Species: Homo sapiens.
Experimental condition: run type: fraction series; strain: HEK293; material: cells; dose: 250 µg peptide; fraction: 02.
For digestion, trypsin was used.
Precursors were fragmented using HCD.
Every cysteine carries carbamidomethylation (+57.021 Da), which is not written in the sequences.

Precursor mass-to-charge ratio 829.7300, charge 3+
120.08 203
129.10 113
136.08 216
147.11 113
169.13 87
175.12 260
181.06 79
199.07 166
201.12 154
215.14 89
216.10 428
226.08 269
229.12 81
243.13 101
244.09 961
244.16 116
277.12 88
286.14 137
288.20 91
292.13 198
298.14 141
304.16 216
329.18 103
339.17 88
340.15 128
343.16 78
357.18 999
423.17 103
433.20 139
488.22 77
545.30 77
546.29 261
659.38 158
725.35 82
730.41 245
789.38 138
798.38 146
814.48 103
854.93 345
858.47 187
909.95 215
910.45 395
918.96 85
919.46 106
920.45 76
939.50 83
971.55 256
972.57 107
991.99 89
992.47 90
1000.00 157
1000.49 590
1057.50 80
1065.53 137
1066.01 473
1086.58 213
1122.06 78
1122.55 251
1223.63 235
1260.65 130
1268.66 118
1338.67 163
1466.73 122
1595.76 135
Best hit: NELMYQLEQDHDLQAILQ(deam)ER
Reliability: 0.99
Modifications: deamidation on Q18
Molecular formula: C106H167N29O38S
Mass error: -2.6 ppm
Share of listed intensity explained: 78%
Bond coverage: 18 of 19
From protein: ATP-dependent RNA helicase A (DHX9, Q08211)
Neutral mass: 2486.168 Da
Order not fixed by the main ion series: N1-E2
Fragment annotation:
136.08	imm Y
175.12	y1
201.12	internal DL-CO
215.14	internal EL-CO
216.10	a2
226.08	b2-H2O
229.12	internal DL
243.13	internal EL
244.09	b2
292.13	internal YQ
304.16	y2
329.18	a3
339.17	b3-H2O
340.15	b3-NH3
357.18	b3
423.17	internal MYQ
433.20	y3
488.22	b4
546.29	y4
659.38	y5
725.35	y12-NH3(2+)
730.41	y6
789.38	y13-H2O(2+)
798.38	y13(2+)
854.93	y14(2+)
858.47	y7
909.95	y15-H2O(2+)
910.45	y15-NH3(2+)
918.96	y15(2+)
919.46	y15(2+)+i
971.55	y8
1000.49	y16(2+)
1057.50	y17-NH3(2+)
1066.01	y17(2+)
1086.58	y9
1122.55	y18(2+)
1223.63	y10
1338.67	y11
1466.73	y12
1595.76	y13